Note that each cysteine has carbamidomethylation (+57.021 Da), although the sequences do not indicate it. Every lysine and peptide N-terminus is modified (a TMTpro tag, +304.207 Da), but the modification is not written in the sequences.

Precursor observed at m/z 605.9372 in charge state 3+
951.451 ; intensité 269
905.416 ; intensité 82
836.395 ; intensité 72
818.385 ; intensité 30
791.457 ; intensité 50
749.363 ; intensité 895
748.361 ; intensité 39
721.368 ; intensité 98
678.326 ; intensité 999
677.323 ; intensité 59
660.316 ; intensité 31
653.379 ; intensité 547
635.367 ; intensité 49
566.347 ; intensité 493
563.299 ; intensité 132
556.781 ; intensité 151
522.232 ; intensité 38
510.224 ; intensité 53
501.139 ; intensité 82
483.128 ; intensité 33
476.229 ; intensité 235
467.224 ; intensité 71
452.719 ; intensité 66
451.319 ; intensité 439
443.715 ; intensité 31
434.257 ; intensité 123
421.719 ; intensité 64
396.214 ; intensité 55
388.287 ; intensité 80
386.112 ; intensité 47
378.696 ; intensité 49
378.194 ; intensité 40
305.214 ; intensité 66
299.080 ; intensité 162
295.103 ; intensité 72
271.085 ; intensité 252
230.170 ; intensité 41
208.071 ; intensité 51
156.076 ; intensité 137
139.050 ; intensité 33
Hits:
1) EEDASS[Phospho]CSDK: 0.90
Chemical formula: C57[13C]14H117N14[15N]4O32PS
Monoisotopic mass: 1814.7891 Da
Precursor error: +0.4 ppm
Explained intensity: 64%
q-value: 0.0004
Protein match: Zinc finger and BTB domain-containing protein 18 (ZBTB18, Q99592)
Residues: 131-140
Protein's organism: Homo sapiens
Precursor neutral mass: 1814.790 Da
Order not shown by the fragments: S6-C7
Labelled peaks: 678.326 b3 | 749.363 b4 | 653.379 y3 | 566.347 y2 | 451.319 y1 | 563.299 b2 | 434.257 b1 | 721.368 a4 | 905.416 b6-H3PO4 | 836.395 b5 | 305.214 tag ion | 635.367 y3-H2O | 660.316 b3-H2O | 818.385 b5-H2O

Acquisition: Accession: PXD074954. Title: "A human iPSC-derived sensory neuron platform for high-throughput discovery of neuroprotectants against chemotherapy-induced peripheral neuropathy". The sample is from Homo sapiens. The sample: run type: fraction series; extract: Fe-NTA phosphopeptide enrichment; fraction: 17. Enzyme: trypsin. Instrument: Orbitrap Ascend, HCD.